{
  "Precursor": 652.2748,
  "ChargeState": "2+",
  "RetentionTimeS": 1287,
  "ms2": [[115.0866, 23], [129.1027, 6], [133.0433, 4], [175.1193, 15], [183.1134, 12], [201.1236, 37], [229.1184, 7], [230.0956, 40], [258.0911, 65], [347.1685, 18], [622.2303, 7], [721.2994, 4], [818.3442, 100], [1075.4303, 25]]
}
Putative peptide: EVPC(+57.02)PVC(+57.02)DGDR (firm, 99%)
Chemical formula: C51H82N16O20S2
Theoretical neutral mass: 1302.5333 Da
Precursor mass error: +1.4 ppm
Explained intensity: 89%
Bonds covered: 6 of 10
Observed mass: 1302.535 Da
Peak identities: y1 (175.1193) | y3 (347.1685) | y5 (622.2303) | y6 (721.2994) | y7 (818.3442) | y9 (1075.4303) | b2 (229.1184) | a2 (201.1236) | int PC(+57.02)-CO (230.0956) | int PC(+57.02) (258.0911) | immonium C(cam) (133.0433)

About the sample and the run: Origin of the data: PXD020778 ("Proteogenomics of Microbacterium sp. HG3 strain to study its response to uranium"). Organism of origin: Microbacterium sp. Experimental condition: strain: HG3. Protease used: trypsin. The peptides were measured on Q Exactive HF.